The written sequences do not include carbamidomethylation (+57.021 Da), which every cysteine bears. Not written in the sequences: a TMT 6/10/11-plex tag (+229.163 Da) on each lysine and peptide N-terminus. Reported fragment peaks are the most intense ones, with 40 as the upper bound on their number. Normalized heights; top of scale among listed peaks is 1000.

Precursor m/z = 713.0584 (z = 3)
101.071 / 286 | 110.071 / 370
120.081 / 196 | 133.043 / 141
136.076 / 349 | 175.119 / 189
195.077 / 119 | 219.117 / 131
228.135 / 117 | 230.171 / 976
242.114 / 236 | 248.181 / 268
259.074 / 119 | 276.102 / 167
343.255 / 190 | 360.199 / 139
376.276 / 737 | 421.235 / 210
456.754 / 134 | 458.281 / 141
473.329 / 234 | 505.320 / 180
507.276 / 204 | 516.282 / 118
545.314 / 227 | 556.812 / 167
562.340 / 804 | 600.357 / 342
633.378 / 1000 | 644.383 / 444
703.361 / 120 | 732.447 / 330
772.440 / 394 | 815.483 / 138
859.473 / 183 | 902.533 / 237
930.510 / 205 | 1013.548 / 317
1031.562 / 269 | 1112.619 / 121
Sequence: IDSVQSATVQM(ox)VAGEK, probability 99%
Chemical formula: C85[13C]8H159N21[15N]2O31S; Calculated mass: 2136.1502 Da; Error: +1.5 ppm; Share of listed intensity explained: 64%; Cleavages seen: 13 of 15; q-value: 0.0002; Observed mass: 2136.153 Da; Stretches of unproven order: V9-M11
Fragment matches:
y4	633.378
intact tag	230.171
y3	562.340
y1	376.276
b4	644.383
b5	772.440
y5	732.447
b8-H2O	1013.548
imm Q	101.071
b8	1031.562
b3	545.314
b7	930.510
b1	343.255
b6	859.473
y2	505.320
int. QM(ox)	276.102
b2	458.281
y6-CH4SO	815.483
b9-H2O	1112.619
int. VQ	228.135

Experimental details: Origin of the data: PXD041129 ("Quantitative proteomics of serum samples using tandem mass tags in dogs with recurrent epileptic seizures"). Sample species: Canis lupus. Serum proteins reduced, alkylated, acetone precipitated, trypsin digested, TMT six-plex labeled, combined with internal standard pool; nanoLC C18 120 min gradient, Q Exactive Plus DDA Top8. Recorded for this sample: material: serum. Cleaved with trypsin.